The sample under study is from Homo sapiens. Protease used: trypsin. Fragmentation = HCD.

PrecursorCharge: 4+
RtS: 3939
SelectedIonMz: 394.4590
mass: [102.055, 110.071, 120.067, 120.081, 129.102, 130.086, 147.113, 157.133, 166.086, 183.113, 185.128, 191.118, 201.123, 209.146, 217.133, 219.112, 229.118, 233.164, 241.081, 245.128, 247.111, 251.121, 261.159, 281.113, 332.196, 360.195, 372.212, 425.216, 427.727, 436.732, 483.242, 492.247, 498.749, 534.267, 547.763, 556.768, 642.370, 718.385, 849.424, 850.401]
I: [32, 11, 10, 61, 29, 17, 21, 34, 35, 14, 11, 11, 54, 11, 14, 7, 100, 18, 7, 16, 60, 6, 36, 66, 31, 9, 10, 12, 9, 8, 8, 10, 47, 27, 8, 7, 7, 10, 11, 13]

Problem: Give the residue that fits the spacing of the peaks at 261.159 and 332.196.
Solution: Taking the difference yields 71.037, in agreement with alanine (A), residue mass 71.037.

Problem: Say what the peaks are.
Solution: y1 +K = 147.11 | y5 = 642.37 | y6^2 +T = 372.21 | y7^2 +E = 436.73 | b2 +LF = 261.16 | b3 +A = 332.20 | y1-H2O = 129.10 | y1-NH3 = 130.09 | y7-H2O^2 = 427.73 | y8-H2O^2 = 492.25 | y9-H2O^2 = 556.77 | a2 = 233.16 | immonium E = 102.06 | immonium H = 110.07 | immonium F = 120.08

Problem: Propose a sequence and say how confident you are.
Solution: LFAIEEETTTRHK
Confidence in the match: secure
Other contenders: none

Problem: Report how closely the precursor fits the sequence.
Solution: Error in ppm: -2.0 (calculated m/z 394.4598).